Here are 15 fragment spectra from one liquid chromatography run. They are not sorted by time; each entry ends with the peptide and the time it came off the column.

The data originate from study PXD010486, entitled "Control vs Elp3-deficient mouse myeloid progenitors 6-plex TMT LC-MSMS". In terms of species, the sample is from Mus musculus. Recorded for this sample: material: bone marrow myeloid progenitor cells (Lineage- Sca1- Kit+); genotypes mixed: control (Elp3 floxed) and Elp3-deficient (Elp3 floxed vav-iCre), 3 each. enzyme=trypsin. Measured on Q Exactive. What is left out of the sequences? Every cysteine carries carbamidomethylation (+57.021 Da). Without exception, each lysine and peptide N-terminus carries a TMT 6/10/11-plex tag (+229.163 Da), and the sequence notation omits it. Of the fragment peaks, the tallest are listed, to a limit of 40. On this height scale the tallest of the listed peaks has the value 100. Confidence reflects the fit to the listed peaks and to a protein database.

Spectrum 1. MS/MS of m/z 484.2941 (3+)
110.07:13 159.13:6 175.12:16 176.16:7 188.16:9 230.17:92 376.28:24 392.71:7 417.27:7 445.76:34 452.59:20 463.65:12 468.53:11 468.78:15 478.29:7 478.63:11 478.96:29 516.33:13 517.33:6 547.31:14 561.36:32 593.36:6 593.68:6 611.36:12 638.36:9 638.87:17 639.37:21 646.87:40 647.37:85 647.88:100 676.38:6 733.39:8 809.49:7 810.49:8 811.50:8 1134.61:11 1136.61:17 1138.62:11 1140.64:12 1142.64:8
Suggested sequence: GMKDGQK, 98%
Fragment assignments: 376.28 is y1, 561.36 is y3, 676.38 is y4, 517.33 is y5++, 445.76 is b4++, 478.29 is precursor-H2O+++, 230.17 is cleaved tag, 478.63 is precursor-H2O+++ M+1
Retention time: 36.3 min

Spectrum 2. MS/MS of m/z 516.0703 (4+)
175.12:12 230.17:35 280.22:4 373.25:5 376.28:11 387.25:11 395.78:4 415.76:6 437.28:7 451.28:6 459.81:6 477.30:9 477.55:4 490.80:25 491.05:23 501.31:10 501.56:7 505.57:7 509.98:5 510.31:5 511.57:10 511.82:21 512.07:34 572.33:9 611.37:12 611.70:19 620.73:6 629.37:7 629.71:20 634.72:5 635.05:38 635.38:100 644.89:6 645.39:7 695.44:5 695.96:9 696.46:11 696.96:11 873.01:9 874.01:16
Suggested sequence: KGEGAQNQGKK, 99%
Fragment assignments: 376.28 is y1, 395.78 is y3++, 459.81 is y4++, 644.89 is y8++, 387.25 is b3++, 415.76 is b4++, 451.28 is b5++, 572.33 is b7++, 511.57 is precursor-H2O++++, 511.82 is precursor-NH3++++, 230.17 is cleaved tag, 512.07 is precursor-NH3++++ M+1, 645.39 is y8++ M+1
Retention time: 32.1 min

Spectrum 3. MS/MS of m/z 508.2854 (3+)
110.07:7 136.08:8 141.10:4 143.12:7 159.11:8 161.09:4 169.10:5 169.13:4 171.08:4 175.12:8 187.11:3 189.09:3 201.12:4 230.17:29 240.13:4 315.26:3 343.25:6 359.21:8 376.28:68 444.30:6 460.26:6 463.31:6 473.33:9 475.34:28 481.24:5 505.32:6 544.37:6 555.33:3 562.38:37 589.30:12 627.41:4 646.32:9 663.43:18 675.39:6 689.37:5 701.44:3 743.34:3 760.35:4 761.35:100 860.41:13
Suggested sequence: ETEGDVTSVK, 99%
Fragment assignments: 376.28 is y1, 475.34 is y2, 562.38 is y3, 663.43 is y4, 359.21 is b1, 460.26 is b2, 589.30 is b3, 646.32 is b4, 761.35 is b5, 860.41 is b6, 544.37 is y3-H2O, 743.34 is b5-H2O, 159.11 is SV-CO internal, 161.09 is TS-CO internal, 169.10 is SV-H2O internal, 171.08 is TS-H2O internal, 187.11 is SV internal, 189.09 is TS internal, 201.12 is VT internal, 230.17 is cleaved tag
Retention time: 47.4 min

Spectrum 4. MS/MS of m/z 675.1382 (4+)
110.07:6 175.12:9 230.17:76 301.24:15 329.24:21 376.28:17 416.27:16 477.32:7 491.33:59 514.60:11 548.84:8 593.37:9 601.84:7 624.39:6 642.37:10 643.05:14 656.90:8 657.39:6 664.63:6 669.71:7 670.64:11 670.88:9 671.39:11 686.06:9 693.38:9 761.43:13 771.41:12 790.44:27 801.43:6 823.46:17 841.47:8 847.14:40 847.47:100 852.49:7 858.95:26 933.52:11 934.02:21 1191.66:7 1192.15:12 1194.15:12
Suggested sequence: VSPEEAIKCEDKFTK, 99%
Fragment assignments: 376.28 is y1, 477.32 is y2, 624.39 is y3, 491.33 is y4++, 548.84 is y5++, 693.38 is y7++, 643.05 is y10+++, 686.06 is y11+++, 761.43 is y13+++, 790.44 is y14+++, 329.24 is b1, 416.27 is b2, 642.37 is b4, 771.41 is b5, 656.90 is b8++, 801.43 is b10++, 858.95 is b11++, 301.24 is a1, 670.64 is precursor-H2O++++, 670.88 is precursor-NH3++++, 230.17 is cleaved tag
Retention time: 72.3 min

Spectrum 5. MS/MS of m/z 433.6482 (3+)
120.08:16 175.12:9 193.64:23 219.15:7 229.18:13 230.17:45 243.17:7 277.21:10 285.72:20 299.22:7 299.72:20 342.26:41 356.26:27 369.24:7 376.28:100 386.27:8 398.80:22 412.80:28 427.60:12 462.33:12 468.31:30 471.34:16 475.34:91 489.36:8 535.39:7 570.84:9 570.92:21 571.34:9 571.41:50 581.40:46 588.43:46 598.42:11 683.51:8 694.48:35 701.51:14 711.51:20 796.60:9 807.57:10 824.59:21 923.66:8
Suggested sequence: RVILLVK, 99%
Fragment assignments: 376.28 is y1, 475.34 is y2, 588.43 is y3, 701.51 is y4, 386.27 is b1, 193.64 is b1++, 243.17 is b2++, 598.42 is b3, 299.72 is b3++, 711.51 is b4, 356.26 is b4++, 824.59 is b5, 412.80 is b5++, 923.66 is b6, 462.33 is b6++, 468.31 is b2-NH3, 581.40 is b3-NH3, 694.48 is b4-NH3, 807.57 is b5-NH3, 683.51 is a4, 796.60 is a5, 230.17 is cleaved tag
Retention time: 74.0 min

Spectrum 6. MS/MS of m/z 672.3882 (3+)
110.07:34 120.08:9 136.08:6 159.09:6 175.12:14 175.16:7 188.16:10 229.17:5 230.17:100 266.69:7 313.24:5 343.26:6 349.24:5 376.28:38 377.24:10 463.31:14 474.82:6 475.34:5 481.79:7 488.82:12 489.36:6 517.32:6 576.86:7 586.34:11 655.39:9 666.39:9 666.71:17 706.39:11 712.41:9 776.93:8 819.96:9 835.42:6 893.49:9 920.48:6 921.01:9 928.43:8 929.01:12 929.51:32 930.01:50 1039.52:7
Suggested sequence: FLKEGFENESK, 99%
Fragment assignments: 376.28 is y1, 463.31 is y2, 706.39 is y4, 1039.52 is y7, 819.96 is y10++, 377.24 is b1, 488.82 is b4++, 517.32 is b5++, 655.39 is b7++, 712.41 is b8++, 776.93 is b9++, 349.24 is a1, 666.39 is precursor-H2O+++, 666.71 is precursor-NH3+++, 120.08 is immonium F, 230.17 is cleaved tag
Retention time: 73.7 min

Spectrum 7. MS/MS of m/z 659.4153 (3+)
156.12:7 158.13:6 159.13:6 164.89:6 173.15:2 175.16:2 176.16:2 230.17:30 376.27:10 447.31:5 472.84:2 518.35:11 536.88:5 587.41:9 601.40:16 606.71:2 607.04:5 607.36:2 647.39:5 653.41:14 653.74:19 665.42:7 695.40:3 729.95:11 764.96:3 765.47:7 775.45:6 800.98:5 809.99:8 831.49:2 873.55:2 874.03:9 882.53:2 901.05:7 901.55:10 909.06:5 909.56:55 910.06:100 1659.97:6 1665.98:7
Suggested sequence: KKQEQEAAK, 99%
Fragment assignments: 376.27 is y1, 447.31 is y2, 518.35 is y3, 647.39 is y4, 775.45 is y5, 695.40 is y8++, 472.84 is b2++, 536.88 is b3++, 601.40 is b4++, 665.42 is b5++, 729.95 is b6++, 765.47 is b7++, 800.98 is b8++, 653.41 is precursor-H2O+++, 653.74 is precursor-NH3+++, 230.17 is cleaved tag
Retention time: 33.4 min

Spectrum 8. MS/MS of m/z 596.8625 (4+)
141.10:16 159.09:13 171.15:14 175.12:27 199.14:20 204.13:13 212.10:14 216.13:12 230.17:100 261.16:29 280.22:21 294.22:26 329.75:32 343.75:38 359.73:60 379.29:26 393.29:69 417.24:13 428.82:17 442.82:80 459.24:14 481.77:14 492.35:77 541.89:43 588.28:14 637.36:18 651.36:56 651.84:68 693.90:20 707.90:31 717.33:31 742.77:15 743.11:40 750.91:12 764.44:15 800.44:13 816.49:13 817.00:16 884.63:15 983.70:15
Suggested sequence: KVVVVVPNEEDWKR, 99%
Fragment assignments: 175.12 is y1, 359.73 is y3++, 417.24 is y4++, 481.77 is y5++, 750.91 is y10++, 800.44 is y11++, 294.22 is b1++, 343.75 is b2++, 393.29 is b3++, 884.63 is b4, 442.82 is b4++, 983.70 is b5, 492.35 is b5++, 541.89 is b6++, 171.15 is VV-CO internal, 199.14 is VV internal, 212.10 is PN internal, 159.09 is immonium W, 230.17 is cleaved tag
Retention time: 74.0 min

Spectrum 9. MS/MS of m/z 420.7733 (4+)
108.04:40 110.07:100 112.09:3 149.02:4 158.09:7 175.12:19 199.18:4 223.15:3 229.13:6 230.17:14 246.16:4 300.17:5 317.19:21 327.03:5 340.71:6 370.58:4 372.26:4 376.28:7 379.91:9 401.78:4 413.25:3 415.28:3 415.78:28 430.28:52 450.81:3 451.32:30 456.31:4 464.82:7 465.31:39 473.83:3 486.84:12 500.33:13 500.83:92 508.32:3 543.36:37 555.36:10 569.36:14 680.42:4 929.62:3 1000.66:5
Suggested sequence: GKVSVAHLLAAR, 99%
Fragment assignments: 175.12 is y1, 246.16 is y2, 317.19 is y3, 430.28 is y4, 543.36 is y5, 680.42 is y6, 340.71 is y6++, 372.26 is b3++, 415.78 is b4++, 929.62 is b5, 465.31 is b5++, 1000.66 is b6, 500.83 is b6++, 569.36 is b7++, 379.91 is b7+++, 158.09 is y1-NH3, 229.13 is y2-NH3, 300.17 is y3-NH3, 413.25 is y4-NH3, 456.31 is b5-H2O++, 110.07 is immonium H, 112.09 is immonium R-NH3, 230.17 is cleaved tag
Retention time: 68.6 min

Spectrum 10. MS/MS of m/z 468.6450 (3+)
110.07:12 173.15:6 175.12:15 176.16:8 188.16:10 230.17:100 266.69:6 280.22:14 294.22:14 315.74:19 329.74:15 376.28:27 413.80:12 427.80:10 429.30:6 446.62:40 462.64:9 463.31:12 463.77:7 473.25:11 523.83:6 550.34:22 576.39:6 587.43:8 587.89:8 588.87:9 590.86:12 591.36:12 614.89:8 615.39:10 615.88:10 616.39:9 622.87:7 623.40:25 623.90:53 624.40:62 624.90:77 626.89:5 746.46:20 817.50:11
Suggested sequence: KAPVSSK, 98%
Fragment assignments: 376.28 is y1, 463.31 is y2, 550.34 is y3, 746.46 is y5, 817.50 is y6, 587.43 is b1, 294.22 is b1++, 329.74 is b2++, 427.80 is b4++, 462.64 is precursor-H2O+++, 230.17 is cleaved tag
Retention time: 37.7 min

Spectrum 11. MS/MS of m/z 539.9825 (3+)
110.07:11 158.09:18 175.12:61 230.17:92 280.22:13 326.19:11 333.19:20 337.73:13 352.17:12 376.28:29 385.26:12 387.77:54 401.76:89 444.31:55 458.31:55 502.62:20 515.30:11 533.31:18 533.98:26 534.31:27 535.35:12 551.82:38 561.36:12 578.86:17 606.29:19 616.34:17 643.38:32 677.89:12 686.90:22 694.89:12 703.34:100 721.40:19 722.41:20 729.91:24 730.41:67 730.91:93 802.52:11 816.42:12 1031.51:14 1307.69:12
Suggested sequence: KSQLPGSESAR, 99%
Fragment assignments: 175.12 is y1, 333.19 is y3, 606.29 is y6, 703.34 is y7, 352.17 is y7++, 816.42 is y8, 1031.51 is y10, 337.73 is b2++, 802.52 is b3, 401.76 is b3++, 458.31 is b4++, 535.35 is b6++, 578.86 is b7++, 643.38 is b8++, 686.90 is b9++, 722.41 is b10++, 158.09 is y1-NH3, 677.89 is b9-H2O++, 533.98 is precursor-H2O+++, 534.31 is precursor-NH3+++, 230.17 is cleaved tag
Retention time: 38.7 min

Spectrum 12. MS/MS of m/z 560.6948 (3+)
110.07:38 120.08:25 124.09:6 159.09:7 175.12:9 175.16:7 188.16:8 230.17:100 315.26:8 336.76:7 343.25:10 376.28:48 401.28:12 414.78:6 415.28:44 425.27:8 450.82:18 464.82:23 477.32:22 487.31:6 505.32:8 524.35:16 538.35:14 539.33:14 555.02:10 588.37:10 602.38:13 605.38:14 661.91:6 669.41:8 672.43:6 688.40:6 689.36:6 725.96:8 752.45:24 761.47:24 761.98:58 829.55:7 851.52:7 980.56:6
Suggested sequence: LKEVFQTK, 99%
Fragment assignments: 376.28 is y1, 477.32 is y2, 605.38 is y3, 752.45 is y4, 851.52 is y5, 980.56 is y6, 669.41 is y7++, 343.25 is b1, 829.55 is b3, 415.28 is b3++, 464.82 is b4++, 538.35 is b5++, 602.38 is b6++, 315.26 is a1, 555.02 is precursor-NH3+++, 487.31 is KE internal, 120.08 is immonium F, 230.17 is cleaved tag
Retention time: 73.6 min

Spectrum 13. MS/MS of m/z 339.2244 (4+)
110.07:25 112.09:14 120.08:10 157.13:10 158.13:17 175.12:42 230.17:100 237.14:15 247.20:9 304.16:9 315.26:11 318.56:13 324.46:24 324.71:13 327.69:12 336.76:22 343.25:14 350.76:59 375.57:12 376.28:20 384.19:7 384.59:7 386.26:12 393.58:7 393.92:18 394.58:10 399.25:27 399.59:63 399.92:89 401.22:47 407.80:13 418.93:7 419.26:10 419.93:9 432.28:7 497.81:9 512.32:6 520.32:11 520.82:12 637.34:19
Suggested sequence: IKPRPER, 99%
Fragment assignments: 175.12 is y1, 304.16 is y2, 401.22 is y3, 327.69 is y5++, 343.25 is b1, 350.76 is b2++, 318.56 is b4+++, 384.19 is y3-NH3, 637.34 is y5-NH3, 497.81 is y6-NH3++, 315.26 is a1, 112.09 is immonium R-NH3, 230.17 is cleaved tag
Retention time: 33.5 min

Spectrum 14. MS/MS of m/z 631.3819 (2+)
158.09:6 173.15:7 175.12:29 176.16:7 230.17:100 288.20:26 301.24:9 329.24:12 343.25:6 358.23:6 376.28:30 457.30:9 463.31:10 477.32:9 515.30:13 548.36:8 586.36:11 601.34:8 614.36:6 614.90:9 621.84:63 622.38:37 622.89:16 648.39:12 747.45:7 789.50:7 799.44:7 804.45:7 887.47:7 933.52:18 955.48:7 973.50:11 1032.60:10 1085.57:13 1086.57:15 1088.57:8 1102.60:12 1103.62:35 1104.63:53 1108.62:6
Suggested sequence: VGEVGQSK, 98%
Fragment assignments: 376.28 is y1, 463.31 is y2, 648.39 is y4, 747.45 is y5, 933.52 is y7, 329.24 is b1, 515.30 is b3, 301.24 is a1, 622.38 is precursor-H2O++, 230.17 is cleaved tag
Retention time: 43.7 min

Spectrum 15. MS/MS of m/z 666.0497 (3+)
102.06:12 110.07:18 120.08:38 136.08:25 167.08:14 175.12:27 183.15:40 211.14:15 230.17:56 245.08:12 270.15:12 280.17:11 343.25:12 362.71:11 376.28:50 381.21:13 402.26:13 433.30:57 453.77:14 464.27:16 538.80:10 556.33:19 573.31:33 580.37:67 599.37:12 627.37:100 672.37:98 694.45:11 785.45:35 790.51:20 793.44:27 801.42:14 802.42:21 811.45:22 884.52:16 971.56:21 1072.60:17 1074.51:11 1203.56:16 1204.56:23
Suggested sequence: ATPGAPSLTSVIPTAVER, 99%
Fragment assignments: 175.12 is y1, 672.37 is y6, 785.45 is y7, 884.52 is y8, 971.56 is y9, 1072.60 is y10, 402.26 is b2, 556.33 is b4, 627.37 is b5, 811.45 is b7, 793.44 is b7-H2O, 599.37 is a5, 270.15 is PTA internal, 102.06 is immonium E, 230.17 is cleaved tag
Probably mixed in: DLDVEGTDEPIFGK [z=3] - 376.28 is y1, 433.30 is y2, 573.31 is b3, 580.37 is y3, 790.51 is y5, 801.42 is b5, 1074.51 is b8, 1203.56 is b9
Retention time: 85.2 min